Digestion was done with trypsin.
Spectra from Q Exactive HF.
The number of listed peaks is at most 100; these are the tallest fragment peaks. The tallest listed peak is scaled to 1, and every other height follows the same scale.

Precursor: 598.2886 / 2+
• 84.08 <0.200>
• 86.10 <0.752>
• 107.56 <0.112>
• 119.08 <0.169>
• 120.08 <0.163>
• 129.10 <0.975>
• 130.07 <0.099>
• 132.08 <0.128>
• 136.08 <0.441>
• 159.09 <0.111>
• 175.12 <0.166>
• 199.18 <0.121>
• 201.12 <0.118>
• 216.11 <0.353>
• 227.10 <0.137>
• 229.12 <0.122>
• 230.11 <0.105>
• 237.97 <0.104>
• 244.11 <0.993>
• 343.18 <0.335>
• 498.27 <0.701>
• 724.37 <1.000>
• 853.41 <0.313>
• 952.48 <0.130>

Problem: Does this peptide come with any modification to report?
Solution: No reportable modification.

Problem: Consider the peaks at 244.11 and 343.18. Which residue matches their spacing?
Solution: The residue matching the gap of 99.07 is valine (V), residue mass 99.07.

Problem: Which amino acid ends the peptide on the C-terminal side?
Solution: That is arginine (R).

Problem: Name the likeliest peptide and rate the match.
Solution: GWVEPEPPER [0.99]

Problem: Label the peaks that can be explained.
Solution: imm. W = 159.09, y1 = 175.12, internal VE-CO = 201.12, a2 = 216.11, internal EP = 227.10, internal VE = 229.12, b2 = 244.11, b3 = 343.18, y4 = 498.27, y6 = 724.37, y7 = 853.41, y8 = 952.48